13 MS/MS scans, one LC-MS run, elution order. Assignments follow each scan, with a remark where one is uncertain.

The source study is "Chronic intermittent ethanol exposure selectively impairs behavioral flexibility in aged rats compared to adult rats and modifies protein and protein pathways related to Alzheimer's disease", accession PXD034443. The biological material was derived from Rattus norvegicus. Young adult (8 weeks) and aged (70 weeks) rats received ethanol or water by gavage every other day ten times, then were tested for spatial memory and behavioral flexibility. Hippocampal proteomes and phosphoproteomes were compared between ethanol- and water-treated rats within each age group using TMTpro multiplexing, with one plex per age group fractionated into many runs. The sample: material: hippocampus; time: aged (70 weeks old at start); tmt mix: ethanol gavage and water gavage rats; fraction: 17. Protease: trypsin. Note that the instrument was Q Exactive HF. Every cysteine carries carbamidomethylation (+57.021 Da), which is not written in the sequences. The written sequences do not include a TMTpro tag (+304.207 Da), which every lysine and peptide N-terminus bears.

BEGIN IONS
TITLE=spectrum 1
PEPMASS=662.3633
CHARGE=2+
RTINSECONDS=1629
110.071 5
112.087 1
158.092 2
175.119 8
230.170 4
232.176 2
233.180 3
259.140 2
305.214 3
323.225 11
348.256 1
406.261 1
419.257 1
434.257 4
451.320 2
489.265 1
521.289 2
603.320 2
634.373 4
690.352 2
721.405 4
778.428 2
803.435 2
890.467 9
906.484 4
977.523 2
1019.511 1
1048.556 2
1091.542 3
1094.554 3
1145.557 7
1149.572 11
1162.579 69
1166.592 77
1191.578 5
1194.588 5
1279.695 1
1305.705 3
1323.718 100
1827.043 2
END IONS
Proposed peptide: ESLSGQAATR
Confidence: 0.90
Modifications: only the fixed ones
Precursor mass error: +0.4 ppm
Precursor neutral mass: 1322.712 Da
Marked peaks:
112.087 imm(R-NH3)
158.092 y1-NH3
175.119 y1
259.140 y2-NH3
305.214 tag ion
406.261 a1
434.257 b1
521.289 b2
603.320 y6
634.373 b3
690.352 y7
721.405 b4
778.428 b5
803.435 y8
890.467 y9
906.484 b6
977.523 b7
1048.556 b8
1323.718 precursor

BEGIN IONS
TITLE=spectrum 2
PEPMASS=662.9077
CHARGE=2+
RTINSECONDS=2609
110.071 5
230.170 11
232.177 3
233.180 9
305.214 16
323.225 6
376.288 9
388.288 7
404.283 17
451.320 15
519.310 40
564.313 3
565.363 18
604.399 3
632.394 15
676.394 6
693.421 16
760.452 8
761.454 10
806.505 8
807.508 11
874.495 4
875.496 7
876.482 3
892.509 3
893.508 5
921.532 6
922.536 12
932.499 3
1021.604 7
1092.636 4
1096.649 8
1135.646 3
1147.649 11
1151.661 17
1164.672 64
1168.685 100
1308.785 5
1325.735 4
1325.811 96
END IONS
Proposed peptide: VDIAGNK
Confidence: 0.98
Modifications: only the fixed ones
Precursor mass error: +0.1 ppm
Precursor neutral mass: 1323.801 Da
Termini: one end was not made by the enzyme
Marked peaks:
305.214 tag ion
376.288 a1
404.283 b1
451.320 y1
519.310 b2
565.363 y2
604.399 a3
632.394 b3
676.394 y4-NH3
693.421 y4
760.452 b5
806.505 y5
874.495 b6
921.532 y6

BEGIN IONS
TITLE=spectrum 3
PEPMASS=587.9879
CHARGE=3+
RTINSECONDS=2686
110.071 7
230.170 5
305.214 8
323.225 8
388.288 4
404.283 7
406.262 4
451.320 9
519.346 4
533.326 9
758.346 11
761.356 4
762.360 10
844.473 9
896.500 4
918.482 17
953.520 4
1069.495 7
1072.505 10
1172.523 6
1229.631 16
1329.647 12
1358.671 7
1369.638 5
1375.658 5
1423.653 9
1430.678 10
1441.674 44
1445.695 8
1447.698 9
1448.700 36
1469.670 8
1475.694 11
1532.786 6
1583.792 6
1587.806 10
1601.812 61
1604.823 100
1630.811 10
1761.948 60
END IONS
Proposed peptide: VEPVDASGTEK + a sodium ion in place of a proton (+21.982 Da) (site open)
Confidence: 0.40
Precursor neutral mass: 1760.942 Da
Marked peaks:
305.214 tag ion
404.283 b1
451.320 y1
533.326 b2
896.500 y6
1229.631 y9
1358.671 y10
1761.948 precursor

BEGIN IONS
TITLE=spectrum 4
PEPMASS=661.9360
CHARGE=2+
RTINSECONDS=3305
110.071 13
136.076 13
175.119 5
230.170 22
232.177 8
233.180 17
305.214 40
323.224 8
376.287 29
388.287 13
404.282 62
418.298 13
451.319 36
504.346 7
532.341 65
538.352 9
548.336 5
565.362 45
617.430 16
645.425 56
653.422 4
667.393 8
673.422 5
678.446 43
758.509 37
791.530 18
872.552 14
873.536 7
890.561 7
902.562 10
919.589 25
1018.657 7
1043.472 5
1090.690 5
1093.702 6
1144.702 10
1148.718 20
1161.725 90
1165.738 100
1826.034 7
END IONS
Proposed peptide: VGALLNK
Confidence: 0.75
Precursor neutral mass: 1321.857 Da
Marked peaks:
305.214 tag ion
376.287 a1
404.282 b1
451.319 y1
504.346 a3
532.341 b3
548.336 y2-NH3
565.362 y2
617.430 a4
645.425 b4
653.422 precursor-NH3++
678.446 y3
758.509 b5
791.530 y4
872.552 b6
902.562 y6-NH3
919.589 y6

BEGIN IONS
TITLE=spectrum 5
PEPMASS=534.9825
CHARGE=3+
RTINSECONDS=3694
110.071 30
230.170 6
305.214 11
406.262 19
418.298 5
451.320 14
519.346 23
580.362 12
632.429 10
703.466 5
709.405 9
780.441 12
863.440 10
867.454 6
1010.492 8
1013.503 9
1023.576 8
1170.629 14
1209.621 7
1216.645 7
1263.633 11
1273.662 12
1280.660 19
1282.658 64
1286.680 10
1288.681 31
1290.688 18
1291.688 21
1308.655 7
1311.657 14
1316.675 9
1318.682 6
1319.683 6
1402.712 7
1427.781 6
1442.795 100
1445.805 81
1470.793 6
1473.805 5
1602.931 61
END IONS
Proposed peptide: LQIQVDEK with a sodium ion in place of a proton (+21.982 Da) (unlocalised)
Confidence: 0.35
Other possibilities: LFLTDEEK (prob. 0.05)
More than one sequence is compatible with the scan.
Precursor neutral mass: 1601.926 Da
Marked peaks, taking the likeliest candidate:
305.214 tag ion
418.298 b1
451.320 y1
580.362 y2
1023.576 b6
1602.931 precursor

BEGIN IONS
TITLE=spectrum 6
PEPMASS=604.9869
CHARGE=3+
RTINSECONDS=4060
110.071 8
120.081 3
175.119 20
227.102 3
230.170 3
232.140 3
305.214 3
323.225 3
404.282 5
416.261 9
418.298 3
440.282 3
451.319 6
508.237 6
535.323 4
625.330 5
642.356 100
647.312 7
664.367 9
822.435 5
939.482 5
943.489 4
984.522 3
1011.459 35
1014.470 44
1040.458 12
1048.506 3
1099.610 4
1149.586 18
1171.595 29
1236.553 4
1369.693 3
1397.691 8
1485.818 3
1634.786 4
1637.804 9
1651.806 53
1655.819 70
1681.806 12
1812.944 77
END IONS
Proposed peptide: VMETGVIDPEIQR + a sodium ion in place of a proton (+21.982 Da) (site open)
Confidence: 0.90
Precursor neutral mass: 1811.939 Da
Marked peaks:
175.119 y1
305.214 tag ion
404.282 b1
416.261 y3
535.323 b2
625.330 y5-NH3
642.356 y5
664.367 b3
822.435 b5
1149.586 y10
1171.595 b8
1369.693 a10
1397.691 b10
1812.944 precursor

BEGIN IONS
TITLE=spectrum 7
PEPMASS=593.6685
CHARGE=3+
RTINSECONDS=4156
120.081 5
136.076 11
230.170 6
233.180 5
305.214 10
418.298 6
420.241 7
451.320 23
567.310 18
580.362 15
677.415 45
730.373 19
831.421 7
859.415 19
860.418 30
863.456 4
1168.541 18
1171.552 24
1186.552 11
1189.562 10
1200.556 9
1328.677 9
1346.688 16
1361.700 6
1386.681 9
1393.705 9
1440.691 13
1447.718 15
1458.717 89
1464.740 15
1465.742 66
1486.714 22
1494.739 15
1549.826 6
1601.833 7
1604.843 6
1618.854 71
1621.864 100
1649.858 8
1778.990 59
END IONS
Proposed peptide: unidentified
Precursor neutral mass: 1777.984 Da

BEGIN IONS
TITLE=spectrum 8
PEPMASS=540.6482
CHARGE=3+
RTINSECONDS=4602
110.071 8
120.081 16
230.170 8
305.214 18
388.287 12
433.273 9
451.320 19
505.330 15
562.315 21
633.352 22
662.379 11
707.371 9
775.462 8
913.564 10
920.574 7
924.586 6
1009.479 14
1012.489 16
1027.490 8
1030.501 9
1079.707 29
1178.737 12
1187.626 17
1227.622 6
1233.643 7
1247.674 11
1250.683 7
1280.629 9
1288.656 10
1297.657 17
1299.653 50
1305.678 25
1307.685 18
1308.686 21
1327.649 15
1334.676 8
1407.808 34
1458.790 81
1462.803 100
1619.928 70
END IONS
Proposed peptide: not identified
Precursor neutral mass: 1618.923 Da

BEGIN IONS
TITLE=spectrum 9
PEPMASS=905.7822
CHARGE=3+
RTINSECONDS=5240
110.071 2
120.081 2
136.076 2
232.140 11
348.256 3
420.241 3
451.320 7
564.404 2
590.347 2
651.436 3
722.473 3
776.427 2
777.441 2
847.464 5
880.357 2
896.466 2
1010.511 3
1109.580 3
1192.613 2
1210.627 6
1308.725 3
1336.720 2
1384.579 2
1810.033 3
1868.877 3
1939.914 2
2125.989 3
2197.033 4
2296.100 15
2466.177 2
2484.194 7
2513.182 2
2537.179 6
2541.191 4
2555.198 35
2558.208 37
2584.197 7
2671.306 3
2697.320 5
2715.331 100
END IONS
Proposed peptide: none found
Precursor neutral mass: 2714.325 Da

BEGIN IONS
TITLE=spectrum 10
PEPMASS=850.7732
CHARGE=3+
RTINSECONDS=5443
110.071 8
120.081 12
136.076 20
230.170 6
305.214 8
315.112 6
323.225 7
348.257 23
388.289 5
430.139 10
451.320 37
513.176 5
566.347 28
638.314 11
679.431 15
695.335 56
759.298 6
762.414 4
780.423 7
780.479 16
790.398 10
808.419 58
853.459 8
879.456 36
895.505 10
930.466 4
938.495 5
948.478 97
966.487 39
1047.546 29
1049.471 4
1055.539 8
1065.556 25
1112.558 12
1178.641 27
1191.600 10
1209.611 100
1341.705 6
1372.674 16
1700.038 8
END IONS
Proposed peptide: SMDGLASVLYPGCDTLDK
Confidence: 0.99
Modifications: only the fixed ones
Precursor mass error: -1.0 ppm
Precursor neutral mass: 2549.298 Da
Termini: one end was not made by the enzyme
Marked peaks:
136.076 imm(Y)
305.214 tag ion
315.112 int(PGC)
430.139 int(PGCD)
451.320 y1
566.347 y2
638.314 b3
679.431 y3
695.335 b4
780.423 a5
780.479 y4
808.419 b5
879.456 b6
895.505 y5
938.495 a7
948.478 b7-H2O
966.487 b7
1047.546 b8-H2O
1055.539 y6
1065.556 b8
1112.558 y7
1178.641 b9
1191.600 y8-H2O
1209.611 y8
1341.705 b10
1372.674 y9

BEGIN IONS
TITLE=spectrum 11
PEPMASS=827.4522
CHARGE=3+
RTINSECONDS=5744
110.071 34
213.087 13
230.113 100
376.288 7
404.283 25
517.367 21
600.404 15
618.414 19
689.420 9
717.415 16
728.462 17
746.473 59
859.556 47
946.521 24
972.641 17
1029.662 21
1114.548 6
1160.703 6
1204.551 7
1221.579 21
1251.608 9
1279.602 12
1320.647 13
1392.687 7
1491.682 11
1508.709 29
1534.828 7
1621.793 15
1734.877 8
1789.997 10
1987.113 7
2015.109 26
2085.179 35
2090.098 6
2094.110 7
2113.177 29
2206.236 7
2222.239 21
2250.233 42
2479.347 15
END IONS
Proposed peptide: VLTQLLGMVCDVRPQVHPN
Confidence: 0.99
Modifications: only the fixed ones
Precursor mass error: -0.7 ppm
Precursor neutral mass: 2479.335 Da
Termini: one end was not made by the enzyme
Marked peaks:
110.071 imm(H)
213.087 y2-NH3
230.113 y2
376.288 a1
404.283 b1
517.367 b2
600.404 b3-H2O
618.414 b3
728.462 b4-H2O
746.473 b4
859.556 b5
946.521 y8
972.641 b6
1029.662 b7
1160.703 b8
1204.551 y10-NH3
1221.579 y10
1320.647 y11
1491.682 y13-NH3
1508.709 y13
1534.828 b11
1621.793 y14
1734.877 y15
1789.997 b13
1987.113 a15
2015.109 b15

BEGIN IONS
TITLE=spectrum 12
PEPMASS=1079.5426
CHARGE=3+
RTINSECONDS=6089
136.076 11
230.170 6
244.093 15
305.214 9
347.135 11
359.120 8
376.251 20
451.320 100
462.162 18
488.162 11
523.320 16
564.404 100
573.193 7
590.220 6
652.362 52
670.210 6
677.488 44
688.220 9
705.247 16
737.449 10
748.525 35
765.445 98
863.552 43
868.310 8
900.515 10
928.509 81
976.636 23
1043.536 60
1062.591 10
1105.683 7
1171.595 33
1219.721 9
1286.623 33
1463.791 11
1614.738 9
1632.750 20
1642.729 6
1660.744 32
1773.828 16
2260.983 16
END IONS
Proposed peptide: AFELYDQDGN(-nh3)GYIDENELDALLK
Confidence: 0.70
Precursor neutral mass: 3235.606 Da
Marked peaks:
136.076 imm(Y)
244.093 int(DQ)
305.214 tag ion
359.120 int(DQD)
376.251 b1
451.320 y1
488.162 int(DENE)
523.320 b2
564.404 y2
652.362 b3
677.488 y3
737.449 a4
748.525 y4
765.445 b4
863.552 y5
900.515 a5
928.509 b5
976.636 y6
1043.536 b6
1105.683 y7
1171.595 b7
1219.721 y8
1286.623 b8
1463.791 y10
1632.750 a12
1642.729 b12-H2O
1660.744 b12
1773.828 b13
2260.983 b17

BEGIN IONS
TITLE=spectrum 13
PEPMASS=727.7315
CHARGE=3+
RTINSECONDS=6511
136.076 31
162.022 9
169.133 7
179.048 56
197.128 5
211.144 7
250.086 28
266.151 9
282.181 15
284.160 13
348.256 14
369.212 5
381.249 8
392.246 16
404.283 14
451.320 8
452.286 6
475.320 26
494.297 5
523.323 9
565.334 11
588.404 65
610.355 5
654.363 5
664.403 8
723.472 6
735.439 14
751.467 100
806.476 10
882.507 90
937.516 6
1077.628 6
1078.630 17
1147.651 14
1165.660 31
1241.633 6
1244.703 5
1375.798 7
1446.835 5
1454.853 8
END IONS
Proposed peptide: VAIYMPVSPLAVAAMLAC
Confidence: 0.99
Modifications: only the fixed ones
Precursor mass error: -0.3 ppm
Precursor neutral mass: 2180.173 Da
Termini: one end was not made by the enzyme
Marked peaks:
136.076 imm(Y)
169.133 int(PV-CO)
179.048 y1
197.128 int(PV)
211.144 int(PL)
250.086 y2
266.151 int(PVS-H2O)
282.181 int(PLA)
284.160 int(PVS)
369.212 int(SPLA)
381.249 int(PLAV)
404.283 b1
452.286 int(PLAVA)
475.320 b2
494.297 int(PVSPL)
523.323 int(PLAVAA)
565.334 int(PVSPLA)
588.404 b3
723.472 a4
751.467 b4
882.507 b5
1078.630 b7
1147.651 b8-H2O
1165.660 b8
1244.703 b9-H2O
1375.798 b10
1446.835 b11